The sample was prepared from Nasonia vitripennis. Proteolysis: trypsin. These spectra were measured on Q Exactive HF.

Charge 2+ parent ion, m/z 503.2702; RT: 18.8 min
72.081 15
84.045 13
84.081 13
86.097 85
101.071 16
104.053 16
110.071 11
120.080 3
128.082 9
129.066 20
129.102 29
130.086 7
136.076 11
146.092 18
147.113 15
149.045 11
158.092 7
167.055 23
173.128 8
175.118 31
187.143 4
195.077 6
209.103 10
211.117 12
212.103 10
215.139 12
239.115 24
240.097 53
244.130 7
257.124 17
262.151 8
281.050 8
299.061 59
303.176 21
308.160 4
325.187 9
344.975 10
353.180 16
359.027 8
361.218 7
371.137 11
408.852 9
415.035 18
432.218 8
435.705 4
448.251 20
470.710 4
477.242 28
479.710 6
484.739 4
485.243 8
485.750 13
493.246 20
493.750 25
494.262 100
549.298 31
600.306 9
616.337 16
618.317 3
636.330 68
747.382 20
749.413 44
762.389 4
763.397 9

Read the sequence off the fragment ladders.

Neutral precursor mass: 1004.526 Da, from m/z 503.2702 at charge 2+.

For the y series, read from the C-terminus and start from water plus a proton (19.018):
y1 175.118: +156.100 = R
y2 262.151: +87.033 = S
y3 361.218: +99.067 = V
y4 448.251: +87.033 = S
y5 549.298: +101.047 = T
y6 636.330: +87.032 = S
y7 749.413: +113.083 = L/I
From the end of the y ladder to the whole peptide (MH+): 256.12 = a mass that would fit Q + Q

These steps get as far as <gap 256.12>LSTSVSR, leaving the gaps open. Any L could be I.

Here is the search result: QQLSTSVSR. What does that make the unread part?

The gap of 256.12 is QQ, calculated 256.117.
Its calculated mass is 1004.525 Da, and the precursor gives 1004.526.

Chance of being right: 99%
Marked peaks:
72.08  imm(V)
84.05  imm(Q-NH3)
86.10  imm(L/I)
101.07  a1
158.09  y1-NH3
175.12  y1
239.12  b2-H2O
240.10  b2-NH3
257.12  b2
262.15  y2
353.18  b3-NH3
361.22  y3
448.25  y4
494.26  p-H2O++
549.30  y5
618.32  y6-H2O
636.33  y6
749.41  y7